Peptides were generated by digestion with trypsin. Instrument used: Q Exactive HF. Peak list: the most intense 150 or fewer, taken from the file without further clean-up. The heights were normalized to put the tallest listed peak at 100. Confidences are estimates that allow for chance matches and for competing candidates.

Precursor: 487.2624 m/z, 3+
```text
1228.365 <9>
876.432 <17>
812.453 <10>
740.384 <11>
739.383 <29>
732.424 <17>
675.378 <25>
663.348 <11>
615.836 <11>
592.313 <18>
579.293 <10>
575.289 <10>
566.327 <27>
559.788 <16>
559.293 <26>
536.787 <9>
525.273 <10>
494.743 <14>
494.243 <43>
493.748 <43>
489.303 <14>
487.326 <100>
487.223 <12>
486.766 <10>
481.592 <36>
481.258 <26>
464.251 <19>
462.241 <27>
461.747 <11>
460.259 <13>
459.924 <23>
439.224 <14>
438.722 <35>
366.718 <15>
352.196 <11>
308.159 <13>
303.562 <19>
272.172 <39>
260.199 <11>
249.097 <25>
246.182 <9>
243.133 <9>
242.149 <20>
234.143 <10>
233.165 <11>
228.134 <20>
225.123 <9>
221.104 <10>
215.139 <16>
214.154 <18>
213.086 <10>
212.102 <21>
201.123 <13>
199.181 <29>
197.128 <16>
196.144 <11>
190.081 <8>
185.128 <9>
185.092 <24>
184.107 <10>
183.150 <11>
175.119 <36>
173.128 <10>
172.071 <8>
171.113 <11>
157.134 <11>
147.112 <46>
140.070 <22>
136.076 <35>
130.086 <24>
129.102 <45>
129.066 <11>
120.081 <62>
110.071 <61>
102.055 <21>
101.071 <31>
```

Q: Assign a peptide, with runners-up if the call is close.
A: QTLIQHFQAM[Oxidation]VK [0.99]

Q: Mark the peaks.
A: a1 = 101.071 | H immonium = 110.071 | F immonium = 120.081 | y1-18 = 129.102 | y1-17 = 130.086 | y1 = 147.112 | TL-18 internal = 197.128 | b2-18 = 212.102 | b2-17 = 213.086 | IQ-28 internal = 214.154 | TL internal = 215.139 | IQ internal = 242.149 | y2 = 246.182 | b6-18^2+ = 352.196 | y7^2+ = 438.722 | y7^2+ iso1 = 439.224 | y4 = 464.251 | prec-18^3+ = 481.258 | prec-17^3+ = 481.592 | y8-17^2+ = 494.243 | y8-17^2+ iso1 = 494.743 | b9-18^2+ = 525.273 | y9^2+ = 559.293 | b5-18 = 566.327 | y5-17 = 575.289 | y5 = 592.313 | y10^2+ = 615.836 | y6-64 = 675.378 | y6 = 739.383 | y6 iso1 = 740.384 | y7 = 876.432